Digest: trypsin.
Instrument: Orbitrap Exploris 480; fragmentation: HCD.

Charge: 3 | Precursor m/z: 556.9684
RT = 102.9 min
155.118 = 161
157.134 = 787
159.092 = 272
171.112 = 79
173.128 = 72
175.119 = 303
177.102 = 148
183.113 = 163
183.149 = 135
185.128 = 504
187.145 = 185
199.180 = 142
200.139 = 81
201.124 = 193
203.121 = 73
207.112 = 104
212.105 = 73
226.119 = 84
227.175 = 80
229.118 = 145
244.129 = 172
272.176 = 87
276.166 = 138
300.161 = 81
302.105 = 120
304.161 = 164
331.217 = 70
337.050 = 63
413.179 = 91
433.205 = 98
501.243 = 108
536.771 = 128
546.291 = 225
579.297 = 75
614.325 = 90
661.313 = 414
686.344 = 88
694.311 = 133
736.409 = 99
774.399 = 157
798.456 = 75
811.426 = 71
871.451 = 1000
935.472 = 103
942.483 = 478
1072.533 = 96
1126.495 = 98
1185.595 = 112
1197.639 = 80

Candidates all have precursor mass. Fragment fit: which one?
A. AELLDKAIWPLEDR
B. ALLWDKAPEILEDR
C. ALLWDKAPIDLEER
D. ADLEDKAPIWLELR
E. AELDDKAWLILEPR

Choose C, ALLWDKAPIDLEER.

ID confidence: high
Fragment assignments: y1 at 175.119; y2 at 304.161; y3 at 433.205; y4 at 546.291; y5 at 661.313; y6 at 774.399; y7 at 871.451; y8 at 942.483; y10 at 1185.595; y11²⁺ at 686.344; b2 at 185.128; b7 at 798.456; a2 at 157.134; int. LL-CO at 199.180; int. KA at 200.139; int. ID-CO at 201.124; int. LL at 227.175; int. ID at 229.118; int. DK at 244.129; int. WDKA at 501.243; immonium W at 159.092